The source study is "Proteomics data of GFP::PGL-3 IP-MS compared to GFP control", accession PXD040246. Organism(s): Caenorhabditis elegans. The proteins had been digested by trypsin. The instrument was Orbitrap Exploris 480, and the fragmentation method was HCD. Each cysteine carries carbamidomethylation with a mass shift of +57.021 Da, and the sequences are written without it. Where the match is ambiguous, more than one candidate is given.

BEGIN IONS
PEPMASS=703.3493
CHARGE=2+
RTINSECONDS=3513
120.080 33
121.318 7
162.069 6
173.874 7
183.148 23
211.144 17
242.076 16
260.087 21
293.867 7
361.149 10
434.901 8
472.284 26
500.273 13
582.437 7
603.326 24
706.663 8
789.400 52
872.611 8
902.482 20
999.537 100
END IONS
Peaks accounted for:
| m/z | ion |
|---|---|
| 472.284 | y4 |
| 603.326 | y5 +M |
| 789.400 | y6 +W |
| 902.482 | y7 +I |
| 999.537 | y8 +P |
| 500.273 | y8^2 |
| 260.087 | b3 +GDS |
| 242.076 | b3-18 |
| 183.148 | PI-28 internal |
| 211.144 | PI internal |
| 120.080 | imm F |
What it could be: {"GDSFPIWMPISR": "high, 99%"}
Formula: C65H96N16O17S
Calculated mass: 1404.6860 Da
Precursor error: -1.4 ppm
Matched intensity: 84%
Bonds covered: 6 of 11
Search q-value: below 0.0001
Taxon: Caenorhabditis elegans
Residues the ladder does not order: G1-S3, P9-R12